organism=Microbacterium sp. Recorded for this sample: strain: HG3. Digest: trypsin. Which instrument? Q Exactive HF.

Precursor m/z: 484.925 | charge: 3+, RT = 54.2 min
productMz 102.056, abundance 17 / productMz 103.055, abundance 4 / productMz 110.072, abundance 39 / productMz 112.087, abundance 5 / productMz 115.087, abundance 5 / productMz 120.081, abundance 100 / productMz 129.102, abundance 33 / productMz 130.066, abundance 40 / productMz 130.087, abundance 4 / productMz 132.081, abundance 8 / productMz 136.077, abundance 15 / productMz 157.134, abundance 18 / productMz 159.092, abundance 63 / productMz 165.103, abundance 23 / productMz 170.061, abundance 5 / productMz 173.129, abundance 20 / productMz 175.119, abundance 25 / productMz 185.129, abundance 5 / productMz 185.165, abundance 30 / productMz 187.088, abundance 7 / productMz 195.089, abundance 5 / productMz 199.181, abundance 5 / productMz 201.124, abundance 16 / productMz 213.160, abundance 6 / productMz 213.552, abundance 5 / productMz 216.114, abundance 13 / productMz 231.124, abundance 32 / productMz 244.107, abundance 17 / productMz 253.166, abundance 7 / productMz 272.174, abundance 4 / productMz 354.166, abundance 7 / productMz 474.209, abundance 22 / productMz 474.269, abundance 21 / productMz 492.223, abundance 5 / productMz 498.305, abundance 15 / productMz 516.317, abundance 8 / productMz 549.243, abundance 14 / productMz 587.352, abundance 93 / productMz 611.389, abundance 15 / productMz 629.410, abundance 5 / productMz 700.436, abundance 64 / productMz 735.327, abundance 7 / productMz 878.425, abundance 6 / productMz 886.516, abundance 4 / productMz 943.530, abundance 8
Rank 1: EDKHGWLLRLDA
Assignment confidence: confident
Mods: none | Molecular formula: C65H101N19O19 | Bond coverage: 6 of 11 | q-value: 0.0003 | Measured neutral mass: 1451.753 Da | Order not shown by the fragments: E1-K3, R9-A12
Assignments:
mz,ion
102.056,a1
110.072,imm. H
112.087,imm. R-NH3
159.092,imm. W
187.088,b3++
474.269,y4
492.223,b4-H2O
498.305,int LRLD
549.243,b5-H2O
587.352,y5
700.436,y6
735.327,b6-H2O
886.516,y7
943.530,y8